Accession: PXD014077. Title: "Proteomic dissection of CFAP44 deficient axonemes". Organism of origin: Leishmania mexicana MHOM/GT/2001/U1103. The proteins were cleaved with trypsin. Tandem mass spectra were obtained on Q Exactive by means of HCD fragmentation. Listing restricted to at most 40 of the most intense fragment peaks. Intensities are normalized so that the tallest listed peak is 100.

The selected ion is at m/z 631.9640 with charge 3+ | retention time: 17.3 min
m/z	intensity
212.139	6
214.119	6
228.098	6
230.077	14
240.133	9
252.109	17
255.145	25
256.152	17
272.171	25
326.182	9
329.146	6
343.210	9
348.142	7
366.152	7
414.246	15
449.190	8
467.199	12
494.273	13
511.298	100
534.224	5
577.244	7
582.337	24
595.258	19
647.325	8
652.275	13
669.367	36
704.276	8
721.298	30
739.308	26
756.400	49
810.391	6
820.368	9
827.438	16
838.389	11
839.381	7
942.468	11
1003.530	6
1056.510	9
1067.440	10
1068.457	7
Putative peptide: HNNTQGSVNDASSAPAAPR - 0.99
PTMs: none
Precursor error: -1.2 ppm
Share of listed intensity explained: 91%
Bond coverage: 16 of 18
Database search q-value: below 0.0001
Protein's organism: Leishmania mexicana
Stretches of unproven order: H1-N2, P18-R19
Matched peaks: 214.12 int. VN, 230.08 int. ND, 240.13 int. APA, 252.11 b2, 255.15 y2-NH3, 256.15 y5 2+, 272.17 y2, 326.18 y3-NH3, 329.15 int. VND, 343.21 y3, 348.14 b3-H2O, 366.15 b3, 414.25 y4, 449.19 b4-H2O, 467.20 b4, 494.27 y5-NH3, 511.30 y5, 534.22 b10 2+, 577.24 b5-H2O, 582.34 y6, 595.26 b5, 652.28 b6, 669.37 y7, 721.30 b7-H2O, 739.31 b7, 756.40 y8, 820.37 b8-H2O, 827.44 y9, 838.39 b8, 942.47 y10, 1056.51 y11, 1067.44 b10